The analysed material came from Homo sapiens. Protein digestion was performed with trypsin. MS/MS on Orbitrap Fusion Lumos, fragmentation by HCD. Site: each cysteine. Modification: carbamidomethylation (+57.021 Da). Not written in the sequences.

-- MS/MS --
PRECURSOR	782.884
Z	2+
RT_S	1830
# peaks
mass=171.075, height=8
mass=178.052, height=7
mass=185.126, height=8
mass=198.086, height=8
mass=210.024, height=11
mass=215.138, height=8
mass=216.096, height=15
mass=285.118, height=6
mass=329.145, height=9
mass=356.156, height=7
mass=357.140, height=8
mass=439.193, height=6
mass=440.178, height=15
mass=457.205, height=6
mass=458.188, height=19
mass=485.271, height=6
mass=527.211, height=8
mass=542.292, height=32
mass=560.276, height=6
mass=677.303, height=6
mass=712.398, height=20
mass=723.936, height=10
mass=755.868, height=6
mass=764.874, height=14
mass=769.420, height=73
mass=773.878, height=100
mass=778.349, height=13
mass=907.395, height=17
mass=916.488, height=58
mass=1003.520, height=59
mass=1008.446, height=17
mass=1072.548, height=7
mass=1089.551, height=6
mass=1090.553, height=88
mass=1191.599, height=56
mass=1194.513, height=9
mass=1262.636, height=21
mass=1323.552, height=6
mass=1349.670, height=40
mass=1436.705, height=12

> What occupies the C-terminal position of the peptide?
R (arginine).

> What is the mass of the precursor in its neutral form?
Neutral mass = 2 × (m/z − 1.00728) = 1563.753 Da.

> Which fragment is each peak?
prec-H2O(2+) (773.878); y12 (1090.553); y9 (769.420); y11 (1003.520); y10 (916.488); y13 (1191.599); y15 (1349.670); y6 (542.292); y14 (1262.636); y8 (712.398); b5-NH3 (458.188); b2 (216.096); y16 (1436.705); y1 (185.126); b4-NH3 (357.140); b2-H2O (198.086); b4-H2O (356.156); y12-H2O (1072.548); y5 (485.271); b5-H2O (457.205); b3-H2O (285.118)

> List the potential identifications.
QSSATSSFGGLGGGSVR(+10)
Certainty: very high, 99%

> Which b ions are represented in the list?
b2.